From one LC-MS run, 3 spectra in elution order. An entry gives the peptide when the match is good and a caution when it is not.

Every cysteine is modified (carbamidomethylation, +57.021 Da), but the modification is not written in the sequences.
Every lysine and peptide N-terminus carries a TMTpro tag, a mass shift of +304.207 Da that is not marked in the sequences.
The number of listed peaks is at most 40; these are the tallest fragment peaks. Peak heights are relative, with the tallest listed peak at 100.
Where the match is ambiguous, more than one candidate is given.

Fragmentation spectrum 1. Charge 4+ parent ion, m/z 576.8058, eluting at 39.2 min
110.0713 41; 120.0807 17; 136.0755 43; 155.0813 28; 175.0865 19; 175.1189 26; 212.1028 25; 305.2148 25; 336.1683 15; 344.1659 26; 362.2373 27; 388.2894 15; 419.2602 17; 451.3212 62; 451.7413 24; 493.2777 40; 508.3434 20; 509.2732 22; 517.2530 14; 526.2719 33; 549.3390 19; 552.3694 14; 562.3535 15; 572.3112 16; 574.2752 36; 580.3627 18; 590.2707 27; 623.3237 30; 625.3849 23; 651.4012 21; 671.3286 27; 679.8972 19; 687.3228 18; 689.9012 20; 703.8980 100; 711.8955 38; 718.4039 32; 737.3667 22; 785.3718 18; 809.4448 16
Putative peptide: GM(+15.99)PPPLR(+28.03)GGPGGPGGPGGPMGR - speculative, 20%; GMPPPLR(+28.03)GGPGGPGGPGGPM(+15.99)GR - speculative, 10%
Assignments for the leading candidate: y1 175.1189 | internal GGP 212.1028 | tag ion 305.2148 | y7(2+) 336.1683 | b1 362.2373 | b2 509.2732 | y5 517.2530 | y6 574.2752 | y7 671.3286 | b12(2+) 711.8955 | y9 785.3718

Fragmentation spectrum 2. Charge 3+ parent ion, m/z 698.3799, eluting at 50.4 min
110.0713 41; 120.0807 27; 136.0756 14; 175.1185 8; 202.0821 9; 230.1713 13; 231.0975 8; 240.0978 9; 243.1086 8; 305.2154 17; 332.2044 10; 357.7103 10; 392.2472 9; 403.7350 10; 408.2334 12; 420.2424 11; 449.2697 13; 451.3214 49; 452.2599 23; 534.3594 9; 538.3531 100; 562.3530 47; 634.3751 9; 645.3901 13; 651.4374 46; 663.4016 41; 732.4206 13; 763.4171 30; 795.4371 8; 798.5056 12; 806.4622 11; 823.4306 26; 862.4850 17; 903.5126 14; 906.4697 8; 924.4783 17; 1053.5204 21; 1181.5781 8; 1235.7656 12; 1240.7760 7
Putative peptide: SGLTCTEQNFISK - firm, 99%
Error: +2.8 ppm
Bonds covered: 12 of 12
Species: Homo sapiens
Assignments: imm. F 120.0807 | internal TE 231.0975 | internal QN 243.1086 | tag ion 305.2154 | b1 392.2472 | b2 449.2697 | y1 451.3214 | a3 534.3594 | y2 538.3531 | b3 562.3530 | b4-18 645.3901 | y3 651.4374 | b4 663.4016 | a5 795.4371 | y4 798.5056 | b5 823.4306 | b6-18 906.4697 | b6 924.4783 | b7 1053.5204 | b8 1181.5781

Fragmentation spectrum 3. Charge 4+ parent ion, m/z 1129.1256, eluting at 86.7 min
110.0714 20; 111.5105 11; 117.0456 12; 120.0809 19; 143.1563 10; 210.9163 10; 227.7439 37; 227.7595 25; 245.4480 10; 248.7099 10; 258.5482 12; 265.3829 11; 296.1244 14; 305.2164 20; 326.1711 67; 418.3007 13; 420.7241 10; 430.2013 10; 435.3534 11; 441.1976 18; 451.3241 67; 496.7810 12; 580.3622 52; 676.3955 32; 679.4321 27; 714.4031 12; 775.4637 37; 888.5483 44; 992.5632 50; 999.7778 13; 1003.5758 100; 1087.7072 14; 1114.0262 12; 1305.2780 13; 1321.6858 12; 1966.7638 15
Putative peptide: SLGNVIDPLDVIYGISLQGLHNQLLNSNLDPSEVEK at M+1 - tentative, 50%
Assignments: imm. H 110.0714 | tag ion 305.2164 | internal IDP 326.1711 | internal DPLD 441.1976 | y1 451.3241 | y6(2+) 496.7810 | y2 580.3622 | b4 676.3955 | y3 679.4321 | b5 775.4637 | b6 888.5483 | y6 992.5632 | b7 1003.5758

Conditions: The sample was sourced from Homo sapiens. The study extends TMTpro isobaric tagging to a 35-plex set by adding deuterium-containing reporter variants, normalising non-deuterated and deuterated channels as separate sub-plexes joined by a bridge channel. The approach was applied to compare protein expression between human cell lines and to a cysteine chemoproteomics experiment for compounds binding Pin1 cysteine-113. The sample: material: cells. Digestion protease: trypsin. Acquired with HCD fragmentation.